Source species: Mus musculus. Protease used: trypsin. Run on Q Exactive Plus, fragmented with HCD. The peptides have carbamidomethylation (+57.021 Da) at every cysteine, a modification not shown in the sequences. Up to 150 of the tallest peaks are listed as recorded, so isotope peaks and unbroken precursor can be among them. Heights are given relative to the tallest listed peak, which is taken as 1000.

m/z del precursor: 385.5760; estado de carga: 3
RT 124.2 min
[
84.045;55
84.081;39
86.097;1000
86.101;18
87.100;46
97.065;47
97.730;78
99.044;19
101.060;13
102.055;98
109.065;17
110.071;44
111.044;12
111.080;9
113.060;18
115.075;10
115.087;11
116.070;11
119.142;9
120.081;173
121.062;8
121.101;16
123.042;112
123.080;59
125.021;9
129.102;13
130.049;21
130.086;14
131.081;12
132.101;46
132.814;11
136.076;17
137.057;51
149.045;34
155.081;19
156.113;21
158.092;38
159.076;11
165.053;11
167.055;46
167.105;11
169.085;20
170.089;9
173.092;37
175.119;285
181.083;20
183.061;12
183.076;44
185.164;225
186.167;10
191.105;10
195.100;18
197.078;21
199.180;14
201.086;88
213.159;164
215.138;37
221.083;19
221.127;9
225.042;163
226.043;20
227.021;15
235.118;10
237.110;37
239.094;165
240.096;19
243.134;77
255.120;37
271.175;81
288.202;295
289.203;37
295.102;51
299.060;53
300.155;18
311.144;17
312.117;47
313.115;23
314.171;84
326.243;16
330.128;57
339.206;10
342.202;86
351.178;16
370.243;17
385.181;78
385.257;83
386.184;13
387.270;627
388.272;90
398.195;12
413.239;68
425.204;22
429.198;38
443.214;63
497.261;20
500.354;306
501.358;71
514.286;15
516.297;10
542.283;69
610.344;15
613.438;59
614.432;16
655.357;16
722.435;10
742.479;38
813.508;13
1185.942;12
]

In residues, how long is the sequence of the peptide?
The peptide is 10 residues long.

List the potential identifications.
VLEAELLVLR
Probability correct: 0.99

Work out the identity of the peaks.
84.045 imm(E-18); 86.097 imm(L/I); 87.100 imm(L/I) iso1; 102.055 imm(E); 158.092 y1-17; 173.092 EA-28 internal; 175.119 y1; 183.076 EA-18 internal; 185.164 a2; 186.167 a2 iso1; 201.086 EA internal; 213.159 b2; 215.138 LE-28 internal; 243.134 LE internal; 271.175 y2-17; 288.202 y2; 289.203 y2 iso1; 312.117 EAE-18 internal; 314.171 LEA internal; 326.243 LLV internal; 330.128 EAE internal; 342.202 b3; 370.243 y3-17; 387.270 y3; 388.272 y3 iso1; 413.239 b4; 443.214 LEAE internal; 500.354 y4; 501.358 y4 iso1; 514.286 a5; 542.283 b5; 613.438 y5; 742.479 y6

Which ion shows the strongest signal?
The ion at m/z 86.097 is imm(L/I), corresponding to the immonium ion of leucine or isoleucine.

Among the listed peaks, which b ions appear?
b2, b3, b4 and b5.

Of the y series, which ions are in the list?
y1, y2, y3, y4, y5 and y6.

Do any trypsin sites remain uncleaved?
Missed sites: 0.